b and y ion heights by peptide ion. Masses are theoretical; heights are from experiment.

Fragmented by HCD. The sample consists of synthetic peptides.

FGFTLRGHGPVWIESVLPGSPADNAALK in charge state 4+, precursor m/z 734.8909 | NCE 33
147.113 172 y1
205.097 33 b2
260.197 92 y2
331.234 34 y3
352.166 13 b3
400.219 437 y8++
402.271 31 y4
443.735 79 y9++
452.572 14 b12+++
458.743 11 b8++
487.254 64 b9++
516.314 153 y5
520.772 719 y11++
533.281 33 b14+++
535.780 42 b10++
562.291 22 b15+++
577.314 76 y12++
585.314 337 b11++
631.341 126 y6
665.360 57 b18+++
670.364 50 y14++
678.354 601 b12++
702.378 141 y7
713.378 40 b20+++
722.398 48 b6
734.886 600 y15++
734.896 600 b13++
769.408 41 b22+++
779.420 41 b7
791.428 21 y16++
799.417 999 b14++
799.431 999 y8
842.933 413 b15++
884.467 346 y17++
886.463 108 y9
892.468 178 b16++
916.479 143 b8
943.484 215 y10
949.010 124 b17++
973.500 56 b9
1040.537 562 y11
1153.608 33 b22++
1153.621 33 y12
1169.621 101 b11

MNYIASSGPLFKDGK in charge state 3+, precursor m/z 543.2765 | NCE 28
147.113 59 y1
204.134 245 y2
246.091 520 b2
319.161 87 y3
402.734 57 y7++
409.154 264 b3
431.245 66 y8++
447.256 52 y4
474.761 133 y9++
518.277 288 y10++
522.238 39 b4
553.796 999 y11++
594.325 104 y5
610.338 513 y12++
691.869 629 y13++
707.409 26 y6
748.891 343 y14++
804.461 93 y7
824.361 14 b8
861.483 130 y8
948.515 83 y9
1035.547 131 y10
1106.584 197 y11
1219.668 24 y12

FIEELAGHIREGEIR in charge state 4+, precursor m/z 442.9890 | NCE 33
175.119 116 y1
261.160 65 b2
288.203 358 y2
337.189 71 y8+++
356.197 76 y9+++
379.876 100 y10+++
380.209 131 y6++
390.202 21 b3
417.246 5 y3
417.570 54 y11+++
436.751 142 y7++
460.585 3 y12+++
474.267 43 y4
505.281 136 y8++
519.245 20 b4
533.791 699 y9++
569.310 999 y10++
603.310 47 y5
625.852 669 y11++
632.329 4 b5
690.373 380 y12++
754.894 250 y13++
760.388 10 b7

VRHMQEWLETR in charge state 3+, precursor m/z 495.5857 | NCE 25
175.119 51 y1
197.121 13 b3++
256.177 70 b2
259.650 80 y4++
262.642 43 b4++
276.167 421 y2
326.671 608 b5++
352.690 116 y5++
391.192 905 b6++
393.236 294 b3
405.209 635 y3
481.241 42 y7++
484.232 658 b7++
518.293 999 y4
524.276 261 b4
540.774 233 b8++
546.761 34 y8++
605.295 213 b9++
615.290 63 y9++
652.335 174 b5
693.341 54 y10++
704.373 697 y5
781.377 472 b6
833.415 502 y6
961.474 100 y7
967.457 103 b7
1080.541 12 b8